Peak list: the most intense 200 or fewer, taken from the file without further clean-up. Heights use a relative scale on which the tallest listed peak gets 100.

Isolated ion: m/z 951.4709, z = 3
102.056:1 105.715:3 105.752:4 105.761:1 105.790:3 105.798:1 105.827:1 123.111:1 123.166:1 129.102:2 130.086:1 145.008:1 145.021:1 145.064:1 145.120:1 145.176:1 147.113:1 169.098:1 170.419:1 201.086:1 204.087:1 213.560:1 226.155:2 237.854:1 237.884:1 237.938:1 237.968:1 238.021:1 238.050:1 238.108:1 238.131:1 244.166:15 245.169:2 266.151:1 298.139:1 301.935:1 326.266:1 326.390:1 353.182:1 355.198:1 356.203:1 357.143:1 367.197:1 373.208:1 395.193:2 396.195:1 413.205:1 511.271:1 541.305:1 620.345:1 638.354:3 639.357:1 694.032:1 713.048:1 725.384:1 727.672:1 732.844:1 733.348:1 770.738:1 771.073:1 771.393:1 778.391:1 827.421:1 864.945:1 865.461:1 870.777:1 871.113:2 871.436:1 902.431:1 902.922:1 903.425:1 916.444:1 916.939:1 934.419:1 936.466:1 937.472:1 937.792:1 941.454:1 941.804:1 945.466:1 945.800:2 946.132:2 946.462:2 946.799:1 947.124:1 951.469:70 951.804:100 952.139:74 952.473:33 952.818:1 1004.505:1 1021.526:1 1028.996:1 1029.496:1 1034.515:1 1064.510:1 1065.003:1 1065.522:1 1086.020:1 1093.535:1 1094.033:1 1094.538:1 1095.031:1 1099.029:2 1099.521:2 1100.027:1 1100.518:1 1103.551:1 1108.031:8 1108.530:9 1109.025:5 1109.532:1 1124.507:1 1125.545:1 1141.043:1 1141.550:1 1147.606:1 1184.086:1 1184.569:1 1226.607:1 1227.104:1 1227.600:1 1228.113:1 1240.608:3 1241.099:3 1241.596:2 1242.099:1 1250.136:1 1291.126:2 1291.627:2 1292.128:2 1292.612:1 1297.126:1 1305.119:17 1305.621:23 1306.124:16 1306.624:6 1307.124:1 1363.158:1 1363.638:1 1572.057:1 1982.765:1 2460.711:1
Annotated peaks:
147.113 y1 +K
244.166 y2 +P
373.208 y3 +E
541.305 y5 +PA
638.354 y6 +P
725.384 y7 +S
1021.526 y11
511.271 y11^2
864.945 y19^2
870.777 y28^3
357.143 b3 +(ac)-AEN
1124.507 b11
732.844 b14^2 +PSR
916.444 b19^2
1028.996 b22^2 +PGA
1064.510 b23^2 +A
1108.031 b24^2 +S
1240.608 b27^2 +PPA
1305.119 b28^2 +E
129.102 y1-H2O
130.086 y1-NH3
226.155 y2-H2O
355.198 y3-H2O
620.345 y6-H2O
1004.505 y11-NH3
1103.551 y24-NH3^2
1297.126 y28-NH3^2
1099.029 b24-H2O^2
945.466 precursor-H2O^3
951.469 precursor^3
169.098 int(PA)
201.086 int(AE)
266.151 int(PPA)
298.139 int(PAE)
353.182 int(ASPP)
395.193 int(PPAE)
102.056 imm E
245.169 y2 M+1
356.203 y3-H2O M+1
396.195 int(PPAE) M+1
639.357 y6 M+1
916.939 b19^2 M+1
945.800 precursor-H2O^3 M+1
946.132 precursor-H2O^3 M+2
946.462 precursor-H2O^3 M+3
951.804 precursor^3 M+1
952.139 precursor^3 M+2
952.473 precursor^3 M+3
1029.496 b22^2 M+1
1065.003 b23^2 M+1
1099.521 b24-H2O^2 M+1
1100.027 b24-H2O^2 M+2
1108.530 b24^2 M+1
1109.025 b24^2 M+2
1109.532 b24^2 M+3
1241.099 b27^2 M+1
1241.596 b27^2 M+2
1242.099 b27^2 M+3
1305.621 b28^2 M+1
1306.124 b28^2 M+2
1306.624 b28^2 M+3
Shortlist:
  (ac)-AENGESSGPPRPSRGPAAAPGAASPPAEPK, 90%
Matched intensity: 89% | Cleavages seen: 12 of 29 | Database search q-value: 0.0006 | Source protein: Ubiquilin-2 (Ubqln2, Q9QZM0) | Location: 2-31 | Organism: Mus musculus | Observed mass: 2851.391 Da

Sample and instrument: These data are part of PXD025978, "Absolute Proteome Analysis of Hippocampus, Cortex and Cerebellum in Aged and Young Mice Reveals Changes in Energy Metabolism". Sample from Mus musculus. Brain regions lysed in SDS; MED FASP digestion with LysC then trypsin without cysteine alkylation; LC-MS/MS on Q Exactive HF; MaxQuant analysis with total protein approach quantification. Conditions of this sample: strain: C57BL/10J; extract: SDS lysate, MED FASP LysC and trypsin digest. Proteolysis was carried out with trypsin. Instrument: Q Exactive HF, HCD.